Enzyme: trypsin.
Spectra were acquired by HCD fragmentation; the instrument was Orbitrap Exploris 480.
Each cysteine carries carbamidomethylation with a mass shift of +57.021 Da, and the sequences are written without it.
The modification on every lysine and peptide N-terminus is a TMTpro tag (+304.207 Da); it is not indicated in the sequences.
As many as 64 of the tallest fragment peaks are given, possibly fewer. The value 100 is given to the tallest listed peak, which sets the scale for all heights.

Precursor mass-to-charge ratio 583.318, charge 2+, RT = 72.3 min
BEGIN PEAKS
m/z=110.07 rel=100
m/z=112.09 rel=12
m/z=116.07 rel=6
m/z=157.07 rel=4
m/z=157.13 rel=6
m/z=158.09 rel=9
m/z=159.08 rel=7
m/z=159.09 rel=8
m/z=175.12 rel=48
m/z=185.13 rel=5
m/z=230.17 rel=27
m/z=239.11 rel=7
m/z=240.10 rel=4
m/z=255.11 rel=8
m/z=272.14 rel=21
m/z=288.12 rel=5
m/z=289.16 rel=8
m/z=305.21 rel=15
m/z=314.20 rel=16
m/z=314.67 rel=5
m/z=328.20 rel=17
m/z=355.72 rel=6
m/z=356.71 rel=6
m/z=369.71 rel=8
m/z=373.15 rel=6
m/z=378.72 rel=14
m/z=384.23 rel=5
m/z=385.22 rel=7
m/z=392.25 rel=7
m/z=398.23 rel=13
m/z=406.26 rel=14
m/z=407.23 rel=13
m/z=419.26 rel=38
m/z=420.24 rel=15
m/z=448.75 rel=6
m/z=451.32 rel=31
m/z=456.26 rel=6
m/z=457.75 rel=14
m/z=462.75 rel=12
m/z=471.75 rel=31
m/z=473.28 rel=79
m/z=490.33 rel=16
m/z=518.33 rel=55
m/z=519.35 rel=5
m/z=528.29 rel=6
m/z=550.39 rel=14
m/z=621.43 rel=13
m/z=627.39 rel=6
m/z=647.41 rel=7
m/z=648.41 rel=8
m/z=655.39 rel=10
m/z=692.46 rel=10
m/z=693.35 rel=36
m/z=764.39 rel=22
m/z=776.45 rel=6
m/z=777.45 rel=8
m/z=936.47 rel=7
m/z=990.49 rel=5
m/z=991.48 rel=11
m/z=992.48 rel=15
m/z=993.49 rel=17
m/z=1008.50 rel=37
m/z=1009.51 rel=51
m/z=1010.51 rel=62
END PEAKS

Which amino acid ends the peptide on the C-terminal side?
R = arginine.

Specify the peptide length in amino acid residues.
It has 7 residues.

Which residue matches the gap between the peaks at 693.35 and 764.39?
Observed 71.04, residue mass 71.04, matched to alanine (A).

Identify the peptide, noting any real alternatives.
SWDAINR - strong

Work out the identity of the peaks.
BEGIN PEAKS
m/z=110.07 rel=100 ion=unknown
m/z=112.09 rel=12 ion=imm(R-NH3)
m/z=116.07 rel=6 ion=unknown
m/z=157.07 rel=4 ion=unknown
m/z=157.13 rel=6 ion=unknown
m/z=158.09 rel=9 ion=y1-NH3
m/z=159.08 rel=7 ion=unknown
m/z=159.09 rel=8 ion=imm(W)
m/z=175.12 rel=48 ion=y1
m/z=185.13 rel=5 ion=unknown
m/z=230.17 rel=27 ion=unknown
m/z=239.11 rel=7 ion=unknown
m/z=240.10 rel=4 ion=unknown
m/z=255.11 rel=8 ion=unknown
m/z=272.14 rel=21 ion=y2-NH3
m/z=288.12 rel=5 ion=unknown
m/z=289.16 rel=8 ion=y2
m/z=305.21 rel=15 ion=whole tag
m/z=314.20 rel=16 ion=unknown
m/z=314.67 rel=5 ion=unknown
m/z=328.20 rel=17 ion=unknown
m/z=355.72 rel=6 ion=unknown
m/z=356.71 rel=6 ion=unknown
m/z=369.71 rel=8 ion=unknown
m/z=373.15 rel=6 ion=internal-WDA
m/z=378.72 rel=14 ion=unknown
m/z=384.23 rel=5 ion=unknown
m/z=385.22 rel=7 ion=y3-NH3
m/z=392.25 rel=7 ion=b1
m/z=398.23 rel=13 ion=unknown
m/z=406.26 rel=14 ion=unknown
m/z=407.23 rel=13 ion=unknown
m/z=419.26 rel=38 ion=unknown
m/z=420.24 rel=15 ion=unknown
m/z=448.75 rel=6 ion=unknown
m/z=451.32 rel=31 ion=unknown
m/z=456.26 rel=6 ion=y4-NH3
m/z=457.75 rel=14 ion=unknown
m/z=462.75 rel=12 ion=unknown
m/z=471.75 rel=31 ion=unknown
m/z=473.28 rel=79 ion=y4
m/z=490.33 rel=16 ion=unknown
m/z=518.33 rel=55 ion=unknown
m/z=519.35 rel=5 ion=unknown
m/z=528.29 rel=6 ion=unknown
m/z=550.39 rel=14 ion=unknown
m/z=621.43 rel=13 ion=unknown
m/z=627.39 rel=6 ion=unknown
m/z=647.41 rel=7 ion=unknown
m/z=648.41 rel=8 ion=unknown
m/z=655.39 rel=10 ion=unknown
m/z=692.46 rel=10 ion=unknown
m/z=693.35 rel=36 ion=b3
m/z=764.39 rel=22 ion=b4
m/z=776.45 rel=6 ion=unknown
m/z=777.45 rel=8 ion=unknown
m/z=936.47 rel=7 ion=unknown
m/z=990.49 rel=5 ion=unknown
m/z=991.48 rel=11 ion=unknown
m/z=992.48 rel=15 ion=unknown
m/z=993.49 rel=17 ion=unknown
m/z=1008.50 rel=37 ion=unknown
m/z=1009.51 rel=51 ion=unknown
m/z=1010.51 rel=62 ion=unknown
END PEAKS

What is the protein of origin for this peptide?
Lysosomal Pro-X carboxypeptidase (PRCP, P42785), residues 240 to 246.